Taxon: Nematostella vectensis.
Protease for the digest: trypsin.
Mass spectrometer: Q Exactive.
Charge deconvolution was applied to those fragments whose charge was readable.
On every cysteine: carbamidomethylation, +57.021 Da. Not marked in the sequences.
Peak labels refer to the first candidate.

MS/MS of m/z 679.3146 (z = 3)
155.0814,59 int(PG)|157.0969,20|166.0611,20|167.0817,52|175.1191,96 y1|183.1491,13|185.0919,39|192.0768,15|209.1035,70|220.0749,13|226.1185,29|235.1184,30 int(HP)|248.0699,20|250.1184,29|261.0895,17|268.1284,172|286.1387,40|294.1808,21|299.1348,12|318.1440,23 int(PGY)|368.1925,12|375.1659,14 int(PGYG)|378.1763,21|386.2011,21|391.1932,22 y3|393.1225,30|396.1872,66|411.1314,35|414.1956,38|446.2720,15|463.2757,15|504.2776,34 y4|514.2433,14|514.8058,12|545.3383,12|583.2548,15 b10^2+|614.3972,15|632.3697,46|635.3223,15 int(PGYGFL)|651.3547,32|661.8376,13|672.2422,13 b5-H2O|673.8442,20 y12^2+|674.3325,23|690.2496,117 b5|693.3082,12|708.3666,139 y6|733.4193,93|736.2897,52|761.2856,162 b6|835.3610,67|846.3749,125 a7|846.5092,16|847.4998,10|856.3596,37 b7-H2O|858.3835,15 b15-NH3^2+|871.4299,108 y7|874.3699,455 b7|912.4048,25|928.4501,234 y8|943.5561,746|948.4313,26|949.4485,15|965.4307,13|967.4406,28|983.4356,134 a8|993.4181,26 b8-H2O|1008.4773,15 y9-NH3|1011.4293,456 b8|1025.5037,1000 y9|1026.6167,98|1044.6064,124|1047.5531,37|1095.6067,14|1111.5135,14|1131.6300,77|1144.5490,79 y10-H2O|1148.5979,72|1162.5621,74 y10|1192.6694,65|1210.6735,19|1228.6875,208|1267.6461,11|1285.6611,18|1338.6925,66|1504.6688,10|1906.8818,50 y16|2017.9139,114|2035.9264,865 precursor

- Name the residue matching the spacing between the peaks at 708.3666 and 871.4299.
  The residue matching the gap of 163.0633 is tyrosine (Y), residue mass 163.0633.

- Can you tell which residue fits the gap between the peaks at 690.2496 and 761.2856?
  Measured gap 71.0360 versus residue mass 71.0371: a match to alanine (A).

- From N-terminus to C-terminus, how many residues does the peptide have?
  Residue count: 17.

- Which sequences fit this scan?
  * ERECDAIHPGYGFLSER [0.99]

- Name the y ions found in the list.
  y1, y3, y4, y6, y7, y8, y9, y10, y12 and y16.

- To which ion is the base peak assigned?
  m/z 1025.5037 represents y9, namely the last 9 residues (PGYGFLSER), charge 1+.